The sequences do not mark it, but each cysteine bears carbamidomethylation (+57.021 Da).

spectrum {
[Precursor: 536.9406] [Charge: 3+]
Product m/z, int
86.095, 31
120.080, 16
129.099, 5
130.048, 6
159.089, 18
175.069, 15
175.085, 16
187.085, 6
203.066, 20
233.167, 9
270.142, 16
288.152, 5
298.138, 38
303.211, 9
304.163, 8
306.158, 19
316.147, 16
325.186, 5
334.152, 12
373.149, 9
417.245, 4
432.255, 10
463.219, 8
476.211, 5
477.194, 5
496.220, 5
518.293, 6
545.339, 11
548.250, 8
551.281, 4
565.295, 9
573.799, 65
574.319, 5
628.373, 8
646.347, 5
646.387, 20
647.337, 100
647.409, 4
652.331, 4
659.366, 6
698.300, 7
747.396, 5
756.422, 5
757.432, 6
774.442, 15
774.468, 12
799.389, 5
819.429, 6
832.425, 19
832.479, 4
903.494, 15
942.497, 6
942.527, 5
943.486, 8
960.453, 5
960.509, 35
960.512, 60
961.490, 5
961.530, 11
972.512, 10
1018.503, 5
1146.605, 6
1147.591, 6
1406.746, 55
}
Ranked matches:
- DSLFWGEQTIERK (prob. 99%)
Mass error: +3.5 ppm; Bonds covered: 11 of 12; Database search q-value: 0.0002; Protein's organism: Escherichia coli
Labelled peaks:
303.211 y2
432.255 y3
545.339 y4
646.387 y5
774.442 y6
903.494 y7
960.512 y8
1146.605 y9
573.799 y9^2+
647.337 y10^2+
1406.746 y11
747.396 y12^2+
203.066 b2
316.147 b3
463.219 b4
628.373 y5-18
756.422 y6-18
757.432 y6-17
942.497 y8-18
943.486 y8-17
565.295 y9-17^2+
298.138 b3-18
175.069 a2
288.152 a3
373.149 int. WGE
86.095 immonium L/I
120.080 immonium F
159.089 immonium W

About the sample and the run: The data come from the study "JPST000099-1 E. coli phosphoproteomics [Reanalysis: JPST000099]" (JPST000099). Origin (species): Escherichia coli. The sample: extract: phosphopeptide enrichment. The protease here was trypsin. Instrument: TripleTOF 5600.